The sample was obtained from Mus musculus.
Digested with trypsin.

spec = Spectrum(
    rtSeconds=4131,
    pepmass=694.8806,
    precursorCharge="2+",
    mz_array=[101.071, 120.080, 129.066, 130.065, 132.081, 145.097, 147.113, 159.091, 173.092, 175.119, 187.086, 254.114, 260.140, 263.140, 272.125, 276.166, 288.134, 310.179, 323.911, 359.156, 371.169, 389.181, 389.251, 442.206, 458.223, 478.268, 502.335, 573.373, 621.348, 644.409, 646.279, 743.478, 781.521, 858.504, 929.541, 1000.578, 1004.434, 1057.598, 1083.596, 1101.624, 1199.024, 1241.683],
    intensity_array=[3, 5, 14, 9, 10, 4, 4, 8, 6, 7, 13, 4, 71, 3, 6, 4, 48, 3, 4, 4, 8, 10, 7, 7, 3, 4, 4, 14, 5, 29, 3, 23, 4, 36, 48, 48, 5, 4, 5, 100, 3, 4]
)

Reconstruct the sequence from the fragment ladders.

A neutral mass of 1387.747 Da follows from the precursor at m/z 694.8806 with charge 2+.

Take water plus a proton (19.018) as the start and read the y series from the C-terminus:
y1 175.119: +156.101 = R
y2 276.166: +101.047 = T
y3 389.251: +113.085 = L/I
y4 502.335: +113.084 = L/I
y5 573.373: +71.038 = A
y6 644.409: +71.036 = A
y7 743.478: +99.069 = V
y8 858.504: +115.026 = D
y9 929.541: +71.037 = A
y10 1000.578: +71.037 = A
y11 1101.624: +101.046 = T
From the final y ion to the full peptide (MH+): 287.13 = a gap, perhaps M + R, or T + W

b series (read from the N-terminus; start 1.007, a proton):
b2 288.134: +287.127 = a gap, perhaps M + R, or T + W
b3 389.181: +101.047 = T
b? 646.279: +257.098 = a gap, perhaps A + W, or C(+57.02) + P, or E + Q

Combined: [287.127]TAADVAALLTR. These steps give only the mass of each gap. Mass does not tell L from I, so L stands for either.

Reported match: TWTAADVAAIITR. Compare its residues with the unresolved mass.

Gap 287.127 -> TW (287.127)
Whole peptide: calculated 1387.746 Da, measured 1387.747.

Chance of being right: 99%
Matched peaks: y1 +R at 175.119 | y2 +T at 276.166 | y3 +I at 389.251 | y4 +I at 502.335 | y5 +A at 573.373 | y6 +A at 644.409 | y7 +V at 743.478 | y8 +D at 858.504 | y9 +A at 929.541 | y10 +A at 1000.578 | y11 +T at 1101.624 | b2 +TW at 288.134 | b3 +T at 389.181 | b6 +AAD at 646.279 | b3-H2O at 371.169 | b4-H2O at 442.206 | a2 at 260.140 | internal TA-CO at 145.097 | internal TA at 173.092 | internal TAAD at 359.156 | imm W at 159.091